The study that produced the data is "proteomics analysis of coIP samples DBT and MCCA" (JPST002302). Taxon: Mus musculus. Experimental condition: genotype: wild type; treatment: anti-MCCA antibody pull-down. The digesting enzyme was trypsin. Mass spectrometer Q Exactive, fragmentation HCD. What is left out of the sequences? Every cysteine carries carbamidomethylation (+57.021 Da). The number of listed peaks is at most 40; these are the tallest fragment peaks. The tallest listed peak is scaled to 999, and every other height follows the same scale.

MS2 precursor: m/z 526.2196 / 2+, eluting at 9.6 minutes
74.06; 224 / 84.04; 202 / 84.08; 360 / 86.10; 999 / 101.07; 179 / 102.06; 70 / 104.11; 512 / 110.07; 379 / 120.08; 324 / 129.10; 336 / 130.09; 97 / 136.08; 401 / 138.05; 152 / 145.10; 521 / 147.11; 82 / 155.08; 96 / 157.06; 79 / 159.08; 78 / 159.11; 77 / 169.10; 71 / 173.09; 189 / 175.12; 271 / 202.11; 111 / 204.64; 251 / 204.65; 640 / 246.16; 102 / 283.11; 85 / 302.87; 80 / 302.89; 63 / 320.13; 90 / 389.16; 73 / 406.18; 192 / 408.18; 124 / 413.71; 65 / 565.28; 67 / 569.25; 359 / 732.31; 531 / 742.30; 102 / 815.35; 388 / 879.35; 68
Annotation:
ion	m/z
y1	175.12
y2	246.16
y3	406.18
y4	569.25
y5	732.31
y6	879.35
b2	173.09
b3	320.13
y3-NH3	389.16
y6-CH4SO	815.35
b2-H2O	155.08
a1	74.06
a2	145.10
Imm-Y	136.08
Sequences that fit:
1) TAM(+15.99)YYCAR (confident)
Modified residues: oxidation on M3
Elemental formula: C44H66N12O14S2
Theoretical neutral mass: 1050.4263 Da
Mass error: -1.6 ppm
Backbone bonds with an ion: 6 of 7
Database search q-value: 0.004
Observed mass: 1050.425 Da
Cleavage: one end was not made by the enzyme